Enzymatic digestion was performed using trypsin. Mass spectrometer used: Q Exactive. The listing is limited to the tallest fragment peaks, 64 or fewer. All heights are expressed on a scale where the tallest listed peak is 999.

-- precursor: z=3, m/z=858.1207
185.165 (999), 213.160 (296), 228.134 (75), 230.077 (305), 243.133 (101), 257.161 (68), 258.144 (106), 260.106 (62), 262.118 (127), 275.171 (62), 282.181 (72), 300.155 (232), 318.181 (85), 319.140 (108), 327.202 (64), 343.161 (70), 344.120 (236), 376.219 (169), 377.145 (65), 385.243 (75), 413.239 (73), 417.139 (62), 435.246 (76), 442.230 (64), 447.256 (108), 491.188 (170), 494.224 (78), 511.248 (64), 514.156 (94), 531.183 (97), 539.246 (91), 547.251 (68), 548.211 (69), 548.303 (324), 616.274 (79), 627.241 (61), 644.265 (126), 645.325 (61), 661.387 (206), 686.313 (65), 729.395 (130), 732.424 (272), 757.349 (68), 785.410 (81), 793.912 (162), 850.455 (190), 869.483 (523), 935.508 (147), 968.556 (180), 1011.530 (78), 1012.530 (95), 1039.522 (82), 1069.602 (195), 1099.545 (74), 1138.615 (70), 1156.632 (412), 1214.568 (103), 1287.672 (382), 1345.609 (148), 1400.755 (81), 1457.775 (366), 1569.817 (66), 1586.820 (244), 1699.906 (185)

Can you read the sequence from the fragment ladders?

Taking the precursor at m/z 858.1207 with its charge of 3+, we get a neutral mass of 2571.340 Da.

The y ladder begins at 19.018 (water plus a proton) and is read from the C-terminus:
y2 275.171: +256.153 = perhaps K + Q (order unknown)
y3 376.219: +101.048 = T
y4 447.256: +71.037 = A
y5 548.303: +101.047 = T
y6 661.387: +113.084 = L/I
y7 732.424: +71.037 = A
y8 869.483: +137.059 = H
y9 968.556: +99.073 = V
y10 1069.602: +101.046 = T
y11 1156.632: +87.030 = S
y12 1287.672: +131.040 = M
y13 1400.755: +113.083 = L/I
y14 1457.775: +57.020 = G
y15 1586.820: +129.045 = E
y16 1699.906: +113.086 = L/I
From the final y ion to the full peptide (MH+): 872.44 = a stretch of undetermined residues

Reading the b ions from the N-terminus, with a proton (1.007) as the start:
b2 213.160: +212.153 = perhaps L/I + V (order unknown)
b3 327.202: +114.042 = N
b4 442.230: +115.028 = D

From b 442.230, y 1699.906 and the neutral mass: 431.22 = a stretch of undetermined residues

These singly charged ions give only part of the sequence: <gap 212.153>ND<gap 431.22>LEGLMSTVHALTAT<gap 256.153>. L is written for L/I.

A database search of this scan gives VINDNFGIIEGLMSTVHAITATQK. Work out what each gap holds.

VI accounts for the 212.153 gap (calc. 212.152).
NFGI accounts for the 431.22 gap (calc. 431.217).
QK accounts for the 256.153 gap (calc. 256.154).
Total: 2571.337 Da calculated, 2571.340 Da from the precursor.

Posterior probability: 99%
Annotation:
a2	185.165
b2	213.160
int. IN	228.134
int. ND	230.077
int. IE	243.133
y2-18	257.161
y2-17	258.144
int. NF	262.118
y2	275.171
int. IEG	300.155
int. FGI	318.181
int. NFG	319.140
b3	327.202
int. IND	343.161
int. NDN	344.120
y3	376.219
int. DNF	377.145
int. GIIE	413.239
y8^2	435.246
b4	442.230
y4	447.256
int. NDNF	491.188
b5-17	539.246
y5	548.303
y6	661.387
b6-17	686.313
y14^2	729.395
y7	732.424
y15^2	793.912
y16^2	850.455
y8	869.483
y18^2	935.508
y9	968.556
y10	1069.602
y11-18	1138.615
y11	1156.632
y12	1287.672
y13	1400.755
y14	1457.775
y15	1586.820
y16	1699.906